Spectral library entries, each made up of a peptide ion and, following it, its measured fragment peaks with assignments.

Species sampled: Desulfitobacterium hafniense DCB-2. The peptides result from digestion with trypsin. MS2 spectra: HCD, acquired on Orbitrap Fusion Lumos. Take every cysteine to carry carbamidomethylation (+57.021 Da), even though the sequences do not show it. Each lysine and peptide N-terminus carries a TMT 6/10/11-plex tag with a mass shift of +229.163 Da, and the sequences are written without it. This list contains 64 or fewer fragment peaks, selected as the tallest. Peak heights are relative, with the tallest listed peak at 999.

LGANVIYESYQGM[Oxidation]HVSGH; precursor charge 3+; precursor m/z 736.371
110.072 132 immonium H
119.050 21
136.077 479 immonium Y
156.078 140 y1+
178.250 33
209.142 25 HV-CO internal
213.100 56 y2+
223.110 61
230.172 51 intact tag
237.137 38 HV internal
249.162 30 IY-CO internal
265.121 47 YE-CO internal
277.157 19 IY internal
278.127 38
293.116 72 YE internal
300.133 139 y3+
315.263 20 a1+
342.126 23 GM[Oxidation]H internal
342.719 39
343.258 46 b1+
362.138 34 YES-H2O internal
377.197 23
380.149 23 YES internal
381.191 20 y4-H2O+
389.160 20
399.202 67 y4+
400.280 62 b2+
441.195 22 GM[Oxidation]HV internal
443.322 29 a3+
464.229 18
471.318 150 b3+
536.262 85 y5+
541.259 18
557.366 83 a4+
585.361 999 b4+
619.300 20 y6-CH4SO+
656.285 26
656.435 281 a5+
676.321 70 y7-CH4SO+
683.424 18
684.430 783 b5+
740.320 64 y7+
755.352 25
769.520 36 a6+
786.370 22
787.355 56
797.515 386 b6+
851.354 22 y8-NH3+
868.380 17 y8+
932.585 19 a7+
948.392 29
960.578 83 b7+
967.445 32 y9-CH4SO+
1031.442 23 y9+
1047.458 19
1054.477 58 y10-CH4SO+
1089.622 49 b8+
1118.477 22 y10+
1158.643 36 b9-H2O+
1165.509 21
1176.653 27 b9+
1183.520 36 y11-CH4SO+
1346.582 51 y12-CH4SO+
1410.578 18 y12+
Confidence in the match: confident, 98%